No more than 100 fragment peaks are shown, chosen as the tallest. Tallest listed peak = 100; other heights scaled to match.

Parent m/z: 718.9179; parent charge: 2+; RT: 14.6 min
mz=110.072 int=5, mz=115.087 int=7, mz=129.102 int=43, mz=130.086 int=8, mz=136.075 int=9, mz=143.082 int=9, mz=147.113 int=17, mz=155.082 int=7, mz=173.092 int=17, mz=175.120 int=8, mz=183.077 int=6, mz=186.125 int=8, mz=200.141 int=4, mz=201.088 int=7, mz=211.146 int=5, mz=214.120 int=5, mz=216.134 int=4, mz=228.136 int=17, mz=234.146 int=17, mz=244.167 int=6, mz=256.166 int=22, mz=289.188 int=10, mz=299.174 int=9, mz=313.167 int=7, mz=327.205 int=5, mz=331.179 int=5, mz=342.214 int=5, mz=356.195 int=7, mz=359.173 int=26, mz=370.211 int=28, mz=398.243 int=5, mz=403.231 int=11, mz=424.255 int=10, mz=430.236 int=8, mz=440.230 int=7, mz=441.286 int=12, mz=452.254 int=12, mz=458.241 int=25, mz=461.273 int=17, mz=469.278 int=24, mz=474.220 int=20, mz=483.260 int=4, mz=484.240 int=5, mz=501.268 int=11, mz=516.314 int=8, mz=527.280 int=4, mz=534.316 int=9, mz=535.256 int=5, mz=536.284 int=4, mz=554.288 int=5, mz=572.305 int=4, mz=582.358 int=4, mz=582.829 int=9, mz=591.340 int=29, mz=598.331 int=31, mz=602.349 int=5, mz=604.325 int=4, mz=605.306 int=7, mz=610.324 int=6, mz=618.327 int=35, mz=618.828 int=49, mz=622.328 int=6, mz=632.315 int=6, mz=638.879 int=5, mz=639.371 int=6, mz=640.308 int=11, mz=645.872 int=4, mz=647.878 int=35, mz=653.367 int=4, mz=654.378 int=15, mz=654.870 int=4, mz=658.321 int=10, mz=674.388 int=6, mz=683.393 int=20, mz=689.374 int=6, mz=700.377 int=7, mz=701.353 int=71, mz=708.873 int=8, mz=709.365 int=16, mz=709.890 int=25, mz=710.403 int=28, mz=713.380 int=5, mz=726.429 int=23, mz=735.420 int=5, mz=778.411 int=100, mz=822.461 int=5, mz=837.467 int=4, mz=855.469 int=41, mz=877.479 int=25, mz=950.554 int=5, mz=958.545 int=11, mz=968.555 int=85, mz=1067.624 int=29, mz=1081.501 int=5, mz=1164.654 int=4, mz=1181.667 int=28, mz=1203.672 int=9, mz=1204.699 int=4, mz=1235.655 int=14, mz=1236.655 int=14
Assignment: AALNVIEKHGGISK
Assignment confidence: firm, 99%
Share of listed intensity explained: 50%; Cleavages seen: 11 of 13; Organism: Methanococcus maripaludis; Observed mass: 1435.821 Da; Order not fixed by the main ion series: G10-I12
Fragment ions:
ion	m/z
y9	968.555
y1-H2O	129.102
y8	855.469
y12++	647.878
y6	598.331
y11++	591.340
y10	1067.624
precursor-NH3++	710.403
y11	1181.667
b4	370.211
b5	469.278
y7	726.429
b3	256.166
y13++	683.393
internal-LN	228.136
y1	147.113
y2	234.146
y5	461.273
a5	441.286
b5-NH3	452.254
b9-H2O	958.545
y10++	534.316
b2	143.082
b12	1203.672
internal-ALN	299.174
y11-NH3++	582.829
internal-NV-CO	186.125
y1-NH3	130.086
a2	115.087
y12-NH3++	639.371
y13-H2O++	674.388
internal-LNV	327.205
internal-NV	214.120
b12++	602.349
y12-H2O++	638.879
a4	342.214
internal-ALNV	398.243
y9-H2O	950.554
imm H	110.072
y8-H2O	837.467
internal-LN-CO	200.141
y2-H2O	216.134
b6	582.358
b13++	645.872
y11-NH3	1164.654

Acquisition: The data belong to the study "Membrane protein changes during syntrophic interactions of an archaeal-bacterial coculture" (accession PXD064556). Organisms in this study: Nitratidesulfovibrio vulgaris str. Hildenborough and Methanococcus maripaludis S2. Sample conditions: treatment: monoculture; material: whole cells; medium: CCMA medium, anaerobic, 37 °C; time: stationary phase. The peptides result from digestion with trypsin. MS instrument: Orbitrap Exploris 480 | fragmentation: HCD.